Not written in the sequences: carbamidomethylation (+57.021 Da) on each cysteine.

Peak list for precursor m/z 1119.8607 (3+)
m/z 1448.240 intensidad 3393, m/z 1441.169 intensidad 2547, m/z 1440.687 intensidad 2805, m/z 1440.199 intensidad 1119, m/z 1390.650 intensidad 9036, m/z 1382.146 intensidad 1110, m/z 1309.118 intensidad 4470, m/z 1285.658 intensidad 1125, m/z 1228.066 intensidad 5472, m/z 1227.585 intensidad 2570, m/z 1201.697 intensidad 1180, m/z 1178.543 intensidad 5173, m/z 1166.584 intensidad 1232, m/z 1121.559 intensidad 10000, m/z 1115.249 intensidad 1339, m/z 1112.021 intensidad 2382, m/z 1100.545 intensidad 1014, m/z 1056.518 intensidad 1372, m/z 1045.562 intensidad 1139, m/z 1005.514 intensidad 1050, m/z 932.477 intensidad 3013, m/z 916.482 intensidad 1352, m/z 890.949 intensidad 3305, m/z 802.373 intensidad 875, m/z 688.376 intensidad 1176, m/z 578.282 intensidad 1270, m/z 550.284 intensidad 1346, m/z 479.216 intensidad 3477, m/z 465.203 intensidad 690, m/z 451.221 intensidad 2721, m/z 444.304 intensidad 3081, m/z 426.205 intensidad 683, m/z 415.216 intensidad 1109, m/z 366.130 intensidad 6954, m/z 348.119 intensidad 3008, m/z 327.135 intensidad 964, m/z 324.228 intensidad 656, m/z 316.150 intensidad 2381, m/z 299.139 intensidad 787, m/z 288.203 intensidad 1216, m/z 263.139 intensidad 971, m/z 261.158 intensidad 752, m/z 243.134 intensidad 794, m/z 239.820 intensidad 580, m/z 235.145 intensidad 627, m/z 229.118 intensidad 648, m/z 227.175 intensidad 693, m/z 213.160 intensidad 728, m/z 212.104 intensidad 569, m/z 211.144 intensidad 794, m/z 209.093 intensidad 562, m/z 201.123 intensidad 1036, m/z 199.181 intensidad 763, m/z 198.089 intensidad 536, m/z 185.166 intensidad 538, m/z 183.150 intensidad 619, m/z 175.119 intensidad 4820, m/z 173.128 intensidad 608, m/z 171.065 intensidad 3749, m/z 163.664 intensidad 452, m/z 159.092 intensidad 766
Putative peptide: YSDLVYYVDENTDCYLLSLDIDEDIRR
Reliability: fairly high, 90%
PTMs: only the fixed ones; Mass error: +6.2 ppm; Cleavages seen: 10 of 26; Precursor neutral mass: 3356.560 Da; Order not shown by the fragments: Y1-D3, V8-D13, C14-D20, I21-D22, E23-D24, I25-R26
Interpreted peaks:
y1: 175.119
y3: 444.304
y5: 688.376
y7: 916.482
y14^2: 890.949
y20^2: 1227.585
y21^2: 1309.118
y22^2: 1390.650
y23^2: 1440.199
b3: 366.130
b4: 479.216
b5: 578.282
y18-17^2: 1112.021
y22-17^2: 1382.146
b3-18: 348.119
a4: 451.221
internal LS-28: 173.128
internal LV-28: 185.166
internal LL-28: 199.181
internal LS: 201.123
internal LV: 213.160
internal LL: 227.175
internal DL: 229.118
internal VY-28: 235.145
internal VY: 263.139
internal YY-28: 299.139
internal SDL: 316.150
internal YY: 327.135
internal VYY: 426.205

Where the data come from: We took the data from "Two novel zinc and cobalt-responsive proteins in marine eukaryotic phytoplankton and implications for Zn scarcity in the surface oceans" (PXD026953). The study asks how marine diatoms respond at the proteome level to scarce zinc and cobalt, and identifies two Zn/Co responsive proteins (ZCRP-A and ZCRP-B). In this dataset, Thalassiosira pseudonana cultures grown with added zinc (no cobalt) or with a range of added cobalt (no zinc) were analysed by label-free global proteomics. Enzymatic digestion was performed using trypsin. MS used: Q Exactive.